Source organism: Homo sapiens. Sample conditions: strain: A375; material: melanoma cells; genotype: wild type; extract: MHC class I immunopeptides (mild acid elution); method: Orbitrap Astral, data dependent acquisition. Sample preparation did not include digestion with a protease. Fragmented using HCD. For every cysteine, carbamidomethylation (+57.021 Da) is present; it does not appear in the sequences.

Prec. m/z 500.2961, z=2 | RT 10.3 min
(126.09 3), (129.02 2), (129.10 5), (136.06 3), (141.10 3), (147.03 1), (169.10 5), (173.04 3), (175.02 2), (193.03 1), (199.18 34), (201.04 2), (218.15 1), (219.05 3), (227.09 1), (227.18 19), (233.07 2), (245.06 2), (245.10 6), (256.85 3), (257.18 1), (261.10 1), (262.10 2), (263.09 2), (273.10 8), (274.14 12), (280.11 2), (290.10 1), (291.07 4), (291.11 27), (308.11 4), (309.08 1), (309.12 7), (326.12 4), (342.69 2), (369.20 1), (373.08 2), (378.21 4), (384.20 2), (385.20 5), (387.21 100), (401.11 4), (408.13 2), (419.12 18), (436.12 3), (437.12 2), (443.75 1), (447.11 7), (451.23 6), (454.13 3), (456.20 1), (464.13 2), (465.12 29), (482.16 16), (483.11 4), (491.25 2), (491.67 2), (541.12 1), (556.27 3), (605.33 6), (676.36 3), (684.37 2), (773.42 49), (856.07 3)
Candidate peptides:
1. IIPASTGAAKA (99%)
Modified residues: none
Chemical formula: C44H78N12O14
Theoretical neutral mass: 998.5760 Da
Bond coverage: 5 of 10
Precursor neutral mass: 998.578 Da
Peak labels:
  218.15 y2+
  605.33 y7+
  676.36 y8+
  773.42 y9+
  387.21 y9++
  443.75 y10++
  227.18 b2+
  378.21 y9-H2O++
  199.18 a2+
  141.10 internal-PA-CO
  169.10 internal-PA